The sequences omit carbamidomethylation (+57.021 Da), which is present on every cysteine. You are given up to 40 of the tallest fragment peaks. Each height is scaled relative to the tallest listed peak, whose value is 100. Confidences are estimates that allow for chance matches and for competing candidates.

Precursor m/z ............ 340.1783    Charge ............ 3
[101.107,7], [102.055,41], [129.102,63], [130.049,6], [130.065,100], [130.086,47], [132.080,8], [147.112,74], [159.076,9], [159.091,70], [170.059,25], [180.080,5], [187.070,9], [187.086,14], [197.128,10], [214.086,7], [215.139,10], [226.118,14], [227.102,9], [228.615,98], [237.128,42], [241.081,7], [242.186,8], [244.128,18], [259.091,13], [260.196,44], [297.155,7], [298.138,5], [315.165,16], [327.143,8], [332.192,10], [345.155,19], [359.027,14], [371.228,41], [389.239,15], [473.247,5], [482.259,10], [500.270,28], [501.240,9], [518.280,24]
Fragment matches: y1 +K 147.11, y2 +L 260.20, y3 +E 389.24, y4 +E 518.28, b2 +KD 244.13, b3 +A 315.17, b4 +W 501.24, y1-H2O 129.10, y1-NH3 130.09, y2-H2O 242.19, y3-H2O 371.23, y4-H2O 500.27, b2-H2O 226.12, b2-NH3 227.10, b3-H2O 297.16, b3-NH3 298.14, a1 101.11, a4 473.25, DA-CO internal 159.08, DA internal 187.07, EE-H2O internal 241.08, EE internal 259.09, immonium E 102.06, immonium W 159.09
Peptide: KDAWEELK (very strong, 99%)
Modified residues: none | Mass error: -0.0 ppm | Species: Marchantia polymorpha | Order not fixed by the main ion series: K1-D2

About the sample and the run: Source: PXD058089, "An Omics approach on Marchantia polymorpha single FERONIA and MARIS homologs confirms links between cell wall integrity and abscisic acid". The sample was obtained from Marchantia polymorpha. Experimental condition: run type: fraction series; material: thallus with rhizoids; pooled conditions: Tak-1, Tak-2, Mpfer-1, Mpmri-1; extract: strong cation exchange fractionation; fraction: SCX fraction 7. Peptides were generated by digestion with trypsin. Data were collected with HCD fragmentation on Q Exactive Plus.